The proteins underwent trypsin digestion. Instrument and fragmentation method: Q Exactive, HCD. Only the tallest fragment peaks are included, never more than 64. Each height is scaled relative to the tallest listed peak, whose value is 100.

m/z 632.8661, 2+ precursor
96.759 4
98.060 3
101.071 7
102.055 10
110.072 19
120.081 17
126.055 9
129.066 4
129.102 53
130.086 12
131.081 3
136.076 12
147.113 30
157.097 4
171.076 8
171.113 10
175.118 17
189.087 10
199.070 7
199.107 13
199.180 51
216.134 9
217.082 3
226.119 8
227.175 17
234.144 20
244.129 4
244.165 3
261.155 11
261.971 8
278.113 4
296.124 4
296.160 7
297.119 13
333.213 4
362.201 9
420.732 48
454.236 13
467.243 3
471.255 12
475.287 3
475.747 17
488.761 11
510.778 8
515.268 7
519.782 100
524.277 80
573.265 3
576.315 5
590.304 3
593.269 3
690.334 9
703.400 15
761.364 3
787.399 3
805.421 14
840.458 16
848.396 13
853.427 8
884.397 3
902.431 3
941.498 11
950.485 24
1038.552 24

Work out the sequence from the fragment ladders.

Since the precursor at m/z 632.8661 has charge 2+, its neutral mass is 1263.718 Da.

y series, read from the C-terminus, beginning at water plus a proton (19.018):
y1 147.113: +128.095 = K
y2 234.144: +87.031 = S
y3 333.213: +99.069 = V
y 703.400: +370.187 = a stretch that the mass alone does not identify
y 840.458: +137.058 = H
y 941.498: +101.040 = T
y 1038.552: +97.054 = P
Delta mass, final y ion to intact peptide (MH+): 226.17 = possibly L/I + L/I

Putting the steps together: [226.17]PTH[370.187]VSK. This is not a full sequence.

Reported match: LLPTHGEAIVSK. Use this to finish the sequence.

The gap of 226.17 is LL, calculated 226.168.
The gap of 370.187 is GEAI, calculated 370.185.
The peptide's calculated mass is 1263.719 Da.

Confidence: 99%
Peak assignments:
ion	m/z
y10^2+	519.782
y1-H2O	129.102
a2	199.180
y8^2+	420.732
y1	147.113
y10	1038.552
y2	234.144
imm H	110.072
b2	227.175
y8	840.458
y7	703.400
internal-PT	199.107
y9^2+	471.255
y1-NH3	130.086
y9	941.498
internal-PT-CO	171.113
imm E	102.055
y2-H2O	216.134
y10-H2O^2+	510.778
y3	333.213
internal-PTHGEA	593.269